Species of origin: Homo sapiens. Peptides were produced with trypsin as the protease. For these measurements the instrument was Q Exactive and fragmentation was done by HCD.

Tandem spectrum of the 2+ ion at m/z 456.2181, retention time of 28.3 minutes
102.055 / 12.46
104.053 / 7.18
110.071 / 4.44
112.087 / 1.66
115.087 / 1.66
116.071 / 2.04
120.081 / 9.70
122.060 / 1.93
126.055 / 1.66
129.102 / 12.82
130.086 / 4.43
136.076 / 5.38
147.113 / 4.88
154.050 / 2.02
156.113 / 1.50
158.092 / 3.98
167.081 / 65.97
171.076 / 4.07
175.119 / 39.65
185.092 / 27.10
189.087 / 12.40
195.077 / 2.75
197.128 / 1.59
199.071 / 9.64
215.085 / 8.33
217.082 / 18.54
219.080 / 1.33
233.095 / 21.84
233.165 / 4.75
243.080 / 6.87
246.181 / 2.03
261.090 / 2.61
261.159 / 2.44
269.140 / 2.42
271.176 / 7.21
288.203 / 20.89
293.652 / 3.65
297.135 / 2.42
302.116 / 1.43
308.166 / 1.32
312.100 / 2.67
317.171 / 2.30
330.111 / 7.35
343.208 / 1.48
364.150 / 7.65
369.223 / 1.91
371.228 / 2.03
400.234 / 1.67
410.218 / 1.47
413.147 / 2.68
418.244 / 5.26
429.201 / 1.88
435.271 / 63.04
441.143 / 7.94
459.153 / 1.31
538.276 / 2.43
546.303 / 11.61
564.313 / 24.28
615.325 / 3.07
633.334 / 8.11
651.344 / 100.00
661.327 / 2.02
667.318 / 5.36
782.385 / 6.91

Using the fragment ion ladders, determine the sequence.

For precursor m/z 456.2181 and charge 2+: neutral mass 910.422 Da.

Take water plus a proton (19.018) as the start and read the y series from the C-terminus:
y1 175.119: +156.101 = R
y2 288.203: +113.084 = L/I
y3 435.271: +147.068 = F
y4 564.313: +129.042 = E
y5 651.344: +87.031 = S
y6 782.385: +131.041 = M
Last y ion to whole peptide (MH+): 129.04 = E

Peptide matched to the spectrum: EMSEFIR, computed mass 910.422 Da. The masses do not tell L from I, so that choice is not read from the ladders.

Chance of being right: 99%
Explained peaks: 102.055 (a1), 104.053 (Imm-M), 112.087 (Imm-R-NH3), 120.081 (Imm-F), 158.092 (y1-NH3), 175.119 (y1), 189.087 (int SE-CO), 199.071 (int SE-H2O), 217.082 (int SE), 219.080 (int MS), 233.095 (a2), 233.165 (int FI-CO), 243.080 (b2-H2O), 261.090 (b2), 261.159 (int FI), 271.176 (y2-NH3), 288.203 (y2), 317.171 (y5-H2O++), 330.111 (b3-H2O), 364.150 (int SEF), 418.244 (y3-NH3), 435.271 (y3), 459.153 (b4-H2O), 546.303 (y4-H2O), 564.313 (y4), 633.334 (y5-H2O), 651.344 (y5), 782.385 (y6)